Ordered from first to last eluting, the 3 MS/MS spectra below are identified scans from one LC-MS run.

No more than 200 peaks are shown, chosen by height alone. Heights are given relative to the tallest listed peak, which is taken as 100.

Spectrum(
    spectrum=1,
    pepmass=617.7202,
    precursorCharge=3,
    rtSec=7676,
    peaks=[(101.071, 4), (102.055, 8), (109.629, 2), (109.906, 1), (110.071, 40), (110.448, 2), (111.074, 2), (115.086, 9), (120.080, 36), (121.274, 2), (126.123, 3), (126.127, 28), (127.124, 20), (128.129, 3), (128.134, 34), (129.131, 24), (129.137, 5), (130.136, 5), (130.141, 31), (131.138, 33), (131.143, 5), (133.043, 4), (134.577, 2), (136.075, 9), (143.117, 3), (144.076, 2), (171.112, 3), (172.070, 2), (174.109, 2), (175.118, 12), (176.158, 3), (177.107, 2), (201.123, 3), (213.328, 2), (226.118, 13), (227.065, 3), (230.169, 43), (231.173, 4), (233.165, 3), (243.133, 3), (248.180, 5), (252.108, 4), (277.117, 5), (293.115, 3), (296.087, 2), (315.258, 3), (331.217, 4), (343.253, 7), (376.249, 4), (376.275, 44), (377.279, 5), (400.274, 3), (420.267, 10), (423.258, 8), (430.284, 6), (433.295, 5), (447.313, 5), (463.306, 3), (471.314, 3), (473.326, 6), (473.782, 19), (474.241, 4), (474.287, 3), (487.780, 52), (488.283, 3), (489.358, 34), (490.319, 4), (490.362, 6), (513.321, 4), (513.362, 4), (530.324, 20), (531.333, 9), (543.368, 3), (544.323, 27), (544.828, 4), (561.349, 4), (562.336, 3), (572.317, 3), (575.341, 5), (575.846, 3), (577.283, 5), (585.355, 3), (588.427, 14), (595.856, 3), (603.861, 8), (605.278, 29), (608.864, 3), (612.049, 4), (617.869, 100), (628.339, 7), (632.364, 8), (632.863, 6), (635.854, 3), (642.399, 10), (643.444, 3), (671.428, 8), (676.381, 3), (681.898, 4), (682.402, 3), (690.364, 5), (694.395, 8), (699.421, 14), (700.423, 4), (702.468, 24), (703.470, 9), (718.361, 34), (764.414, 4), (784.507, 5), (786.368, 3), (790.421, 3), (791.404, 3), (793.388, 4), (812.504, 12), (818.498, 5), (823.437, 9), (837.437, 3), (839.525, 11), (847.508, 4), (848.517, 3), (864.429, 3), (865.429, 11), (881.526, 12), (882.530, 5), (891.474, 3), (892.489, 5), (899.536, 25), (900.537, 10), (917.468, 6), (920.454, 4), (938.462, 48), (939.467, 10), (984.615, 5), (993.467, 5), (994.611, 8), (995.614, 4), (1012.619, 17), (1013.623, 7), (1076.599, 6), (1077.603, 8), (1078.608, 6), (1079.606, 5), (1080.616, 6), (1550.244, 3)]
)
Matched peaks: 376.275 = y1+ | 489.358 = y2+ | 588.427 = y3+ | 702.468 = y4+ | 839.525 = y5+ | 420.267 = y5++ | 343.253 = b1+ | 400.274 = b2+ | 513.362 = b3+ | 642.399 = b4+ | 699.421 = b5+ | 812.504 = b6+ | 899.536 = b7+ | 1012.619 = b8+ | 575.341 = b9++ | 632.364 = b10++ | 681.898 = b11++ | 881.526 = b7-H2O+ | 994.611 = b8-H2O+ | 315.258 = a1+ | 671.428 = a5+ | 784.507 = a6+ | 612.049 = p-NH3+++ | 102.055 = imm(E) | 110.071 = imm(H) | 230.169 = tag ion | 126.123 = tag reporter | 126.127 = tag reporter | 127.124 = tag reporter | 128.129 = tag reporter | 128.134 = tag reporter | 129.131 = tag reporter | 129.137 = tag reporter | 130.136 = tag reporter | 130.141 = tag reporter | 131.138 = tag reporter | 131.143 = tag reporter | 111.074 = imm(H) 13C | 231.173 = tag ion 13C | 377.279 = y1+ 13C | 490.362 = y2+ 13C | 575.846 = b9++ 13C | 632.863 = b10++ 13C | 682.402 = b11++ 13C | 700.423 = b5+ 13C | 703.470 = y4+ 13C | 882.530 = b7-H2O+ 13C | 900.537 = b7+ 13C | 995.614 = b8-H2O+ 13C | 1013.623 = b8+ 13C
Putative peptide: (tmt)-LGIEGLSLHNVLK(tmt)
Confidence: 0.99
Precursor error: -0.4 ppm; Share of listed intensity explained: 46%; Bonds covered: 12 of 12; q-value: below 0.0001

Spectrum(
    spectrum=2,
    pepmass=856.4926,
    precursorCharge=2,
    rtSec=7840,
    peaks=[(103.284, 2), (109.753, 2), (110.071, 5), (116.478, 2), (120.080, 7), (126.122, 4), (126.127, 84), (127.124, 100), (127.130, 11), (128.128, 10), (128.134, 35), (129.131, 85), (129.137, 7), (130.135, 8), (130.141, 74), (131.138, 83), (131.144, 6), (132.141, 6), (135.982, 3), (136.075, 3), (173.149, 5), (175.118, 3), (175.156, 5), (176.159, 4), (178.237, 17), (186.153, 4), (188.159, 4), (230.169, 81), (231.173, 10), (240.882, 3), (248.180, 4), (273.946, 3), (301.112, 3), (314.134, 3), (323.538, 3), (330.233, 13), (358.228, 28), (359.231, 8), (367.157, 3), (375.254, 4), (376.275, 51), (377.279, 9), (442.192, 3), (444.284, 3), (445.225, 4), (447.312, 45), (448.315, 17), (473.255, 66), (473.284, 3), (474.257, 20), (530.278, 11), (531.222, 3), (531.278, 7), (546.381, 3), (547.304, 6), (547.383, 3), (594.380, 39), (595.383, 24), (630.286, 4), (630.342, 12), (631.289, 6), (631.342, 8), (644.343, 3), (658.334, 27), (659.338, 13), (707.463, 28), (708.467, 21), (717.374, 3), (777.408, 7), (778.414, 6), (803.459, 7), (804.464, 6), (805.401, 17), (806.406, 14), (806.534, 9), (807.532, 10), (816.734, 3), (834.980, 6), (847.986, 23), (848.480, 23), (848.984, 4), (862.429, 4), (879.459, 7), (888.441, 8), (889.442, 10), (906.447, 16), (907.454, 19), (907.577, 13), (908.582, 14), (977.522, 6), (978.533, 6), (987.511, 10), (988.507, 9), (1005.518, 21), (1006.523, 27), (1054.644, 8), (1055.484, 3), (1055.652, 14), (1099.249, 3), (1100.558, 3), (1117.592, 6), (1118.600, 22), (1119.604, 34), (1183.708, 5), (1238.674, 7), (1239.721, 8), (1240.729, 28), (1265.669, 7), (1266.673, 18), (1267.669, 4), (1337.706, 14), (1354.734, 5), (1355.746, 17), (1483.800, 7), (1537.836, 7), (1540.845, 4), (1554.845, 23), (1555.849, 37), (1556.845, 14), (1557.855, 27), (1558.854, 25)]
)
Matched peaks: 376.275 = y1+ | 447.312 = y2+ | 594.380 = y3+ | 707.463 = y4+ | 806.534 = y5+ | 907.577 = y6+ | 1054.644 = y7+ | 1239.721 = y9+ | 358.228 = b1+ | 473.255 = b2+ | 530.278 = b3+ | 658.334 = b4+ | 805.401 = b5+ | 906.447 = b6+ | 1005.518 = b7+ | 1118.600 = b8+ | 1265.669 = b9+ | 888.441 = b6-H2O+ | 987.511 = b7-H2O+ | 330.233 = a1+ | 630.342 = a4+ | 777.408 = a5+ | 977.522 = a7+ | 301.112 = int(DGQ) | 120.080 = imm(F) | 230.169 = tag ion | 126.122 = tag reporter | 126.127 = tag reporter | 127.124 = tag reporter | 127.130 = tag reporter | 128.128 = tag reporter | 128.134 = tag reporter | 129.131 = tag reporter | 129.137 = tag reporter | 130.135 = tag reporter | 130.141 = tag reporter | 131.138 = tag reporter | 131.144 = tag reporter | 132.141 = tag reporter 13C | 231.173 = tag ion 13C | 359.231 = b1+ 13C | 377.279 = y1+ 13C | 448.315 = y2+ 13C | 474.257 = b2+ 13C | 531.278 = b3+ 13C | 595.383 = y3+ 13C | 631.342 = a4+ 13C | 659.338 = b4+ 13C | 708.467 = y4+ 13C | 778.414 = a5+ 13C | 806.406 = b5+ 13C | 908.582 = y6+ 13C | 978.533 = a7+ 13C | 988.507 = b7-H2O+ 13C
Putative peptide: (tmt)-QDGQFTVLFAK(tmt)
Confidence: 0.99
Precursor error: -0.2 ppm; Share of listed intensity explained: 68%; Bonds covered: 10 of 10; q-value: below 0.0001

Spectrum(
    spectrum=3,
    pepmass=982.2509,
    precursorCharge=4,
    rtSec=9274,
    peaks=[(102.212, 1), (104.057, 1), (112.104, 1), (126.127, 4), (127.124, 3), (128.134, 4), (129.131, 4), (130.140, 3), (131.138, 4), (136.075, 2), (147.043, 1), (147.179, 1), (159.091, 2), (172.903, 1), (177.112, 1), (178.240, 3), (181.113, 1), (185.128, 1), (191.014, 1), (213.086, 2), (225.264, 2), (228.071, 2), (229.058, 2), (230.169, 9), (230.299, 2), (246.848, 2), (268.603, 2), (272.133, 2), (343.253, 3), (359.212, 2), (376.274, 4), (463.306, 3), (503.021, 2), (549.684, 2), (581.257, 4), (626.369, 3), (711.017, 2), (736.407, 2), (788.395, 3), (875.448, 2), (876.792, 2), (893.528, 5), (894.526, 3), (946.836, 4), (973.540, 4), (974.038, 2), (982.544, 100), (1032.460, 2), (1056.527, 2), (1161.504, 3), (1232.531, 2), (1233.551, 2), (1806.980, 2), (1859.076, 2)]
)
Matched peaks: 376.274 = y1+ | 463.306 = y2+ | 626.369 = y3+ | 893.528 = y6+ | 343.253 = b1+ | 788.395 = b5+ | 1032.460 = b7+ | 1161.504 = b8+ | 136.075 = imm(Y) | 230.169 = tag ion | 126.127 = tag reporter | 127.124 = tag reporter | 128.134 = tag reporter | 129.131 = tag reporter | 130.140 = tag reporter | 131.138 = tag reporter | 894.526 = y6+ 13C
Putative peptide: (tmt)-LDDQSEDEALELEGPLITPGSGSIYSSPGLYSK(tmt)
Confidence: 0.90
Precursor error: -0.7 ppm; Share of listed intensity explained: 27%; Bonds covered: 8 of 32; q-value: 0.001

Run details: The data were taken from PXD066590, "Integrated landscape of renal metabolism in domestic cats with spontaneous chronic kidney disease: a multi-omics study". The sample under study is from Felis catus. Experimental condition: material: kidney cortex. Digestion protease: trypsin. For these measurements the instrument was Orbitrap Fusion Lumos.